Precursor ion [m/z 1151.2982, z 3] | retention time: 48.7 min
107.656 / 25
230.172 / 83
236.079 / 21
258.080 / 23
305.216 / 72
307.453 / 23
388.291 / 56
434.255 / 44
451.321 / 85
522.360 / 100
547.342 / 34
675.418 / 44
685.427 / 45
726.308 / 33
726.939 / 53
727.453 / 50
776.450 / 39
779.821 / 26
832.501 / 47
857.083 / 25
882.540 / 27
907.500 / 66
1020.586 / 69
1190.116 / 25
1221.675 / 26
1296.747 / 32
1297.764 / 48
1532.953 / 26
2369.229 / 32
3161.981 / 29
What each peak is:
y2: 522.36
y1: 451.32
intact tag: 305.22
b6: 1020.59
b5: 907.50
b7++: 726.94
y4: 832.50
y3: 685.43
b1: 434.26
b4: 776.45
b2: 547.34
Possible sequences: {"(tmtpro)-ELQTMLK(tmtpro)PGGQVDGDEALEFYAK(tmtpro)": "90%"}
Mods: a TMTpro tag on the N-terminus, a TMTpro tag on K7 and a TMTpro tag on K23; Monoisotopic mass: 3450.8526 Da; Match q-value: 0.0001; Observed mass: 3450.873 Da; Order taken from the database: Q3-T4, P8-E19

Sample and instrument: Organism: Mus musculus. Experimental condition: material: medial prefrontal cortex. Digest: trypsin. Data acquired on Orbitrap Fusion Lumos.